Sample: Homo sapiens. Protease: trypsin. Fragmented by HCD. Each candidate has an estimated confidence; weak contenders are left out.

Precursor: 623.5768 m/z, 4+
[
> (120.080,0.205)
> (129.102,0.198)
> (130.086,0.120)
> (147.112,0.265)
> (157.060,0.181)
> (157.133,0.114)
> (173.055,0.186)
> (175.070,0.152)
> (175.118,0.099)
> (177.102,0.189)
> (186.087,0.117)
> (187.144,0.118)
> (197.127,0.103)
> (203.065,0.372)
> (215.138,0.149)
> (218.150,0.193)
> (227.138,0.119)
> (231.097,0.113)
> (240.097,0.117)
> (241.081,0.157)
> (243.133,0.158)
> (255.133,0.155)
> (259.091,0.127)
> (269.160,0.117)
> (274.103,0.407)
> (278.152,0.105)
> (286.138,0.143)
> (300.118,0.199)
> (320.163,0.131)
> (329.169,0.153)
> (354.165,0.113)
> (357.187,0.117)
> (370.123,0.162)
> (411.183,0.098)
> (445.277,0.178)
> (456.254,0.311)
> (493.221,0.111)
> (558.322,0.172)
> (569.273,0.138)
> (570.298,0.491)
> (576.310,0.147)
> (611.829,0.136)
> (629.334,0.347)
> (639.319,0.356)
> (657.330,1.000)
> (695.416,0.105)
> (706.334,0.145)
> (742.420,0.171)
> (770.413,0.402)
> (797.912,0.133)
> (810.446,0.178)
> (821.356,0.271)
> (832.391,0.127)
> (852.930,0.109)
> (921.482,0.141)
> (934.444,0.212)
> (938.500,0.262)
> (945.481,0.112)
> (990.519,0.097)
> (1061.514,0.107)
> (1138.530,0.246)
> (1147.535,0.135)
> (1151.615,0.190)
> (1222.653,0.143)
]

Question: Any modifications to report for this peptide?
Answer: None.

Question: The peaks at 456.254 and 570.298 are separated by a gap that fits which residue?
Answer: The step is 114.044; asparagine (N) has residue mass 114.043 and matches it.

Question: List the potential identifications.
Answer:
1. REAVNSLQEELANVQDHLNLAK (confidence 99%)

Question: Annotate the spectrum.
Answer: 129.102 -> y1-H2O | 130.086 -> y1-NH3 | 147.112 -> y1 | 186.087 -> AN internal | 215.138 -> EL-CO internal | 218.150 -> y2 | 231.097 -> EE-CO internal | 241.081 -> EE-H2O internal | 243.133 -> EL internal | 259.091 -> EE internal | 320.163 -> b6-H2O++ | 329.169 -> b6++ | 357.187 -> b3 | 445.277 -> y4 | 456.254 -> b4 | 570.298 -> b5 | 576.310 -> y10++ | 611.829 -> y11++ | 629.334 -> a6 | 639.319 -> b6-H2O | 657.330 -> b6 | 695.416 -> y6 | 742.420 -> a7 | 770.413 -> b7 | 810.446 -> y7 | 852.930 -> y15-NH3++ | 921.482 -> y8-NH3 | 938.500 -> y8 | 1151.615 -> y10 | 1222.653 -> y11

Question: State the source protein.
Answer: Centriolin (CNTRL, Q7Z7A1), residues 1863 to 1884.